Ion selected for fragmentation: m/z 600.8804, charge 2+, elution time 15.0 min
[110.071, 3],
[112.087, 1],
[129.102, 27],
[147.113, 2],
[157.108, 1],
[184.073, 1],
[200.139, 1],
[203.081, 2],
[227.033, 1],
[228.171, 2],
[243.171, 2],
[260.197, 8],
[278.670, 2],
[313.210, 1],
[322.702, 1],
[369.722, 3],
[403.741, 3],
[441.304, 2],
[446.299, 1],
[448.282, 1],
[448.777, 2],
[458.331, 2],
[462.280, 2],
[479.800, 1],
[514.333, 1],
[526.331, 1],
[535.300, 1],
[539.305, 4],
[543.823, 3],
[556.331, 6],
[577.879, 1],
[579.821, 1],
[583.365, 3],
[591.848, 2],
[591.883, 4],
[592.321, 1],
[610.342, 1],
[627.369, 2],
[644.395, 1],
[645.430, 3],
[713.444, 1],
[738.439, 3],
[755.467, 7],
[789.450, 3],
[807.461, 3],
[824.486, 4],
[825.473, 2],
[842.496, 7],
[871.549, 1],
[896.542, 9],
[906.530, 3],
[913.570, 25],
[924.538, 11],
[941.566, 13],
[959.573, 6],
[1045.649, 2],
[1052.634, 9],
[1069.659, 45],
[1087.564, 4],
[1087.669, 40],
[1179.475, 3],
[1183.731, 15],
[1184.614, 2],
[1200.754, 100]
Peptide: RRKDAKSVKI
Estimated confidence: 99%
PTMs: none; Chemical formula: C51H97N19O14; Matched intensity: 62%; Cleavages seen: 8 of 9; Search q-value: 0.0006; Source protein: Large ribosomal subunit protein eL38 (RPL38, P63173); Protein positions: 16-25
Marked peaks: immonium R-NH3 112.09, y2-NH3 243.17, y2 260.20, b2 313.21, b6-NH3^2 369.72, b3 441.30, y4 446.30, b8-H2O^2 462.28, b9-H2O^2 526.33, b4-NH3 539.31, b4 556.33, b5-NH3 610.34, b5 627.37, y6 645.43, b6-NH3 738.44, b6 755.47, b7-H2O 824.49, b7-NH3 825.47, b7 842.50, a8 913.57, b8-NH3 924.54, b8 941.57, b9-NH3 1052.63, b9 1069.66, precursor 1200.75

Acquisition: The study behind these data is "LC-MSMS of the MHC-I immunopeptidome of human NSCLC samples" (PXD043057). organism=Homo sapiens. Sample conditions: material: lung tumor tissue; clinical group: non-small cell lung carcinoma; extract: MHC class I immunoprecipitation (W6/32), eluted peptides. Keep in mind that nobody digested this sample with a protease before measuring it. Recorded on orbitrap.